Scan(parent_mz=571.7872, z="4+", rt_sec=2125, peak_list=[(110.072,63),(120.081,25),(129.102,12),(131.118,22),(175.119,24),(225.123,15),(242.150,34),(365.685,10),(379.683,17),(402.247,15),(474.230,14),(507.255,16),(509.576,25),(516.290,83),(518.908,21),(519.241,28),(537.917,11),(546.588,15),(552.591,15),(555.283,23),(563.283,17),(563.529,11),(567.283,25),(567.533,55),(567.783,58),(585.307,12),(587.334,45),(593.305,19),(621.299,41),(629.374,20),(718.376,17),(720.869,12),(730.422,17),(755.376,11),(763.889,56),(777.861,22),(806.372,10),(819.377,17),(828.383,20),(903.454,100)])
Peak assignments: imm H (110.072) | imm F (120.081) | y(1) (175.119) | b(6)^2 (379.683) | y(3) (402.247) | b(4) (474.230) | y(4) (516.290) | b(12)^3 (518.908) | b(12)^3 M+1 (519.241) | b(13)^3 (552.591) | y(13)^3 (555.283) | p-H2O^4 (567.283) | p-NH3^4 (567.533) | p-NH3^4 M+1 (567.783) | a(5) (593.305) | b(5) (621.299) | y(5) (629.374) | y(6) (730.422) | y(12)-NH3^2 (755.376) | y(12)^2 (763.889) | b(12)^2 (777.861) | b(13)-H2O^2 (819.377) | b(13)^2 (828.383)
Peptide candidates:
#1 RTESFHSYRDFQTINLNR: strong, 90%
Molecular formula: C99H150N32O31; Matched intensity: 64%; Cleavages seen: 8 of 17; Protein: BTB/POZ domain-containing protein KCTD3 (KCTD3, Q9Y597); Taxon: Homo sapiens; Precursor neutral mass: 2283.120 Da

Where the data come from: This one is from Homo sapiens. Sample details: strain: HEK293T; medium: DMEM with 10% fetal calf serum and 2 mM glutamine; method: Q Exactive, HCD, label-free. Proteins were cut into peptides with trypsin. Frag. method: HCD.